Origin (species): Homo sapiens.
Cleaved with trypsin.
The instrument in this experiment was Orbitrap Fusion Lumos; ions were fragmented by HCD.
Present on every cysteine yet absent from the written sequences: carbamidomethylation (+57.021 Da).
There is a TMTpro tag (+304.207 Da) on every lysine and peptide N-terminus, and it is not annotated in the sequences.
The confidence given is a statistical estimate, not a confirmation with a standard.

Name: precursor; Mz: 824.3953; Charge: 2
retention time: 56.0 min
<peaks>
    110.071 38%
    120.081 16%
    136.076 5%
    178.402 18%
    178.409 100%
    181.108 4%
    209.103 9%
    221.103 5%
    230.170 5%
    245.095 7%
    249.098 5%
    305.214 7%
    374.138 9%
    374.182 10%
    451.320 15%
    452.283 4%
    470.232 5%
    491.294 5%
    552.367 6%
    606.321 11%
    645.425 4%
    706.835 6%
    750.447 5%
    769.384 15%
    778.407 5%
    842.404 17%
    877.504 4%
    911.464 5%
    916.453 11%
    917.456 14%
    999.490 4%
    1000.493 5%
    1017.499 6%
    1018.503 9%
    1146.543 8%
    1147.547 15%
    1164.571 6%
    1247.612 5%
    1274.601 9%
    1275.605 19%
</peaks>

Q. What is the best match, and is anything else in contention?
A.
  WDYFTEQHAF - 0.99

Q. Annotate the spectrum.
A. 110.071 (Imm-H) | 120.081 (Imm-F) | 136.076 (Imm-Y) | 305.214 (whole tag) | 374.182 (y3+) | 491.294 (b1+) | 606.321 (b2+) | 769.384 (b3+) | 916.453 (b4+) | 999.490 (b5-H2O+) | 1000.493 (b5-H2O+ isotope) | 1017.499 (b5+) | 1146.543 (b6+) | 1274.601 (b7+)

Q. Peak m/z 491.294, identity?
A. Peak at m/z 491.294, assigned b1+: the first residue (W), charge 1+.

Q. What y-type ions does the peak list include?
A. y3.

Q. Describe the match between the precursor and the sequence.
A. Theoretical m/z = 824.3918, thus error = +4.3 ppm.